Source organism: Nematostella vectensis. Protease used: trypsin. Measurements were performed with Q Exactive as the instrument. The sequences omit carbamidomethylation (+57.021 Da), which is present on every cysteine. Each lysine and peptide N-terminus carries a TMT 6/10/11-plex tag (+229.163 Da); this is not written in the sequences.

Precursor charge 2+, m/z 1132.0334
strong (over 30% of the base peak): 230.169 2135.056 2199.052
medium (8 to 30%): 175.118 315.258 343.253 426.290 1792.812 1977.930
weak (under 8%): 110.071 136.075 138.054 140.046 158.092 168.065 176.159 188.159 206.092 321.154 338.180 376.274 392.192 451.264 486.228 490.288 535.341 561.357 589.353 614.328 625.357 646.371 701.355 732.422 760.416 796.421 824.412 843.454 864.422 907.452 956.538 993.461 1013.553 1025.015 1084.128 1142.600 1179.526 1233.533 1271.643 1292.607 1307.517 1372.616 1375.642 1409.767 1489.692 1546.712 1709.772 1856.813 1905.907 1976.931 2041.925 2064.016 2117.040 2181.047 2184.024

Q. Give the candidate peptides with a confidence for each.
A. IM(+15.99)YGNM(+15.99)LGEEYSYLYR [high]

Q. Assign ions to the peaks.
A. Imm-Y = 136.075 | y1-NH3 = 158.092 | y1 = 175.118 | tag ion = 230.169 | a1 = 315.258 | y2-NH3 = 321.154 | y2 = 338.180 | b1 = 343.253 | b2-CH4SO = 426.290 | y3 = 451.264 | b2 = 490.288 | b3-CH4SO = 589.353 | y4 = 614.328 | a3 = 625.357 | b4-CH4SO = 646.371 | y5 = 701.355 | b5-CH4SO = 760.416 | a5 = 796.421 | b5 = 824.412 | y6 = 864.422 | b6-CH4SO = 907.452 | y7 = 993.461 | y9 = 1179.526 | y10 = 1292.607 | y11-CH4SO = 1375.642 | y12-CH4SO = 1489.692 | y13-CH4SO = 1546.712 | y14-CH4SO = 1709.772 | y15-CH4SO = 1856.813

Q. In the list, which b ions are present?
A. b1, b2 and b5.

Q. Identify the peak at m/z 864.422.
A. Ion: y6. m/z: 864.422. Corresponds to the last 6 residues (YSYLYR), charge 1+.

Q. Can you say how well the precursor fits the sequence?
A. The calculated m/z is 1132.0343, so the error is -0.8 ppm.